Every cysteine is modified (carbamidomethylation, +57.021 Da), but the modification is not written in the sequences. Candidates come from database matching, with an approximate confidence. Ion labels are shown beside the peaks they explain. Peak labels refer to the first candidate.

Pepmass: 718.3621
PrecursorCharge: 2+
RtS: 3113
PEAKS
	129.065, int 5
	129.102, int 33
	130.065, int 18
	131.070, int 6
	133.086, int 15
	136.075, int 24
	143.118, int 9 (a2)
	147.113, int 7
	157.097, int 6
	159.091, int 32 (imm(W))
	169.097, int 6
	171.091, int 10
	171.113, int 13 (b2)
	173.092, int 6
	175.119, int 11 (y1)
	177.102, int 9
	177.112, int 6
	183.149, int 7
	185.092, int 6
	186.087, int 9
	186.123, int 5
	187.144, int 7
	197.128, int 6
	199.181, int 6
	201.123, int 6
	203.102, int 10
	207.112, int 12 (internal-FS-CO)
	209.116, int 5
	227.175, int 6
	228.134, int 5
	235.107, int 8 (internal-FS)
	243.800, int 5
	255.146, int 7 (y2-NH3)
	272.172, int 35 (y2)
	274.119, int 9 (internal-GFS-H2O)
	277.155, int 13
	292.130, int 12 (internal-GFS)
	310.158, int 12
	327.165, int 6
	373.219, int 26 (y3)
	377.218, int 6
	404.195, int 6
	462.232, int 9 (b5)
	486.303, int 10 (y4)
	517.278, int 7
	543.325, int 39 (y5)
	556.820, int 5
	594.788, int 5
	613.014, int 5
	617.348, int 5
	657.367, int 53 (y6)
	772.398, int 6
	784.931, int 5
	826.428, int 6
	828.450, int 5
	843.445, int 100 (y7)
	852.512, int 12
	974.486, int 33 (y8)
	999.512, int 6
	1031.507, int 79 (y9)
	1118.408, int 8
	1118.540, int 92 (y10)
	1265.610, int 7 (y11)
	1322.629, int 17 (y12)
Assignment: LGFSGMWNGLTPR, probability 0.99
Precursor mass error: +1.3 ppm
Share of listed intensity explained: 64%
Backbone bonds with an ion: 12 of 12
Protein match: Phosphate carrier protein, mitochondrial (Mpcp2, Q9XZE4)
Precursor neutral mass: 1434.710 Da

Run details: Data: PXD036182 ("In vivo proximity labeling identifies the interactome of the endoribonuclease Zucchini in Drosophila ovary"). Source organism: Drosophila melanogaster. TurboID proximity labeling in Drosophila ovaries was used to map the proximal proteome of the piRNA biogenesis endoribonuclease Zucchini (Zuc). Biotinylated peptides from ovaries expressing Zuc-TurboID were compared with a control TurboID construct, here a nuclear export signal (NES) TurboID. Sample details: material: ovary; extract: streptavidin-enriched biotinylated peptides. For digestion, trypsin was used. Precursors were fragmented using HCD; instrument: Orbitrap Eclipse.